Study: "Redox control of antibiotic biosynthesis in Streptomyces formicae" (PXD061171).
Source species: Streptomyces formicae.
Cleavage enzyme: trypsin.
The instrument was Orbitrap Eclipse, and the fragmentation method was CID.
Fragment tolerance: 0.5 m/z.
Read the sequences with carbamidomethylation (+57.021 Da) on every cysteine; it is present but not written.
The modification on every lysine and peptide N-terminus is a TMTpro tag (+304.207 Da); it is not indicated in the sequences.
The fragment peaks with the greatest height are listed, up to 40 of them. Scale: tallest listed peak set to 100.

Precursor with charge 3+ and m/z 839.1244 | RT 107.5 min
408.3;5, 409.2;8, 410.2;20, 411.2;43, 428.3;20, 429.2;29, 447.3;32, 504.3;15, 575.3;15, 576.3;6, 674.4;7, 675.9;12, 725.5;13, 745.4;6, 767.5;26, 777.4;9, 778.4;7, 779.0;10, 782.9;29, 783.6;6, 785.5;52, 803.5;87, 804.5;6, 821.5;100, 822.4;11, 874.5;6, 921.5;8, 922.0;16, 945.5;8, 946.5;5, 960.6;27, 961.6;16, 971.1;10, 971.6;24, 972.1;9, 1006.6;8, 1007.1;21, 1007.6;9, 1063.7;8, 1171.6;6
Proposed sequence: SLEVAGVPVVDSLAEAVAEAER
Assignment confidence: 90%
Modified residues: only the fixed ones
Monoisotopic mass: 2514.3502 Da
Precursor error: +0.5 ppm
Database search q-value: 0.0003
Protein's organism: Streptomyces formicae
Residues the ladder does not order: S1-V7, P8-L13, E19-R22
Annotation:
504.3: y(4)
575.3: y(5)
576.3: y(5)+i
674.4: y(6)
745.4: y(7)
785.5: b(13)²⁺
821.5: b(14)²⁺
874.5: y(8)
921.5: b(16)²⁺
945.5: y(9)
946.5: y(9)+i
960.6: b(7)
961.6: b(7)+i
971.1: b(17)²⁺